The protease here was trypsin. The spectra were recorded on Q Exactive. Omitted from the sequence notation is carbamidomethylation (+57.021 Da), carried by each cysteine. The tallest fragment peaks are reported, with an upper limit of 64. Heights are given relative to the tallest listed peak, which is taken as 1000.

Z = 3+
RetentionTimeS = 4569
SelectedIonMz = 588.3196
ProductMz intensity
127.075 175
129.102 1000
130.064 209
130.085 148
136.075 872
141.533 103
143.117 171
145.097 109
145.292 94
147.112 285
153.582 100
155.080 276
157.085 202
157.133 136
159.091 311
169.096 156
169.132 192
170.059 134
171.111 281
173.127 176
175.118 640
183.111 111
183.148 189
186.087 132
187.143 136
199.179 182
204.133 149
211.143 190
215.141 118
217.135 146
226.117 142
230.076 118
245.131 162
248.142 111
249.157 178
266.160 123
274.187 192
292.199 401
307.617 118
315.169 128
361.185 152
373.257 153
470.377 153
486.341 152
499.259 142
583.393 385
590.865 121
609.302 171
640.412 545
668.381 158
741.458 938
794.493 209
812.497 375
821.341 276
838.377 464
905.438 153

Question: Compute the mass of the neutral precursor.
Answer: It comes to 1761.937 Da, via (m/z − 1.00728) × 3.

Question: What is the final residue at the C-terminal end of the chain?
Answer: Arginine (R).

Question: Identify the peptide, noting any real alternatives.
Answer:
#1 KGEFFDNLATGPLVVR (confidence 99%)

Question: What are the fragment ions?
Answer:
169.096 b2-NH3+
175.118 y1+
274.187 y2+
292.199 y5++
315.169 b3+
373.257 y3+
486.341 y4+
583.393 y5+
609.302 b5+
640.412 y6+
741.458 y7+
794.493 y8-H2O+
812.497 y8+
821.341 b7-NH3+
838.377 b7+

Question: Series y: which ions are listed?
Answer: y1, y2, y3, y4, y5, y6, y7 and y8.

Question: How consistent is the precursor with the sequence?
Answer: Theoretical m/z = 588.3211, thus error = -2.5 ppm.

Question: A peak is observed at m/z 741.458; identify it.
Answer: That's y7+ at m/z 741.458, in other words the last 7 residues (TGPLVVR), charge 1+.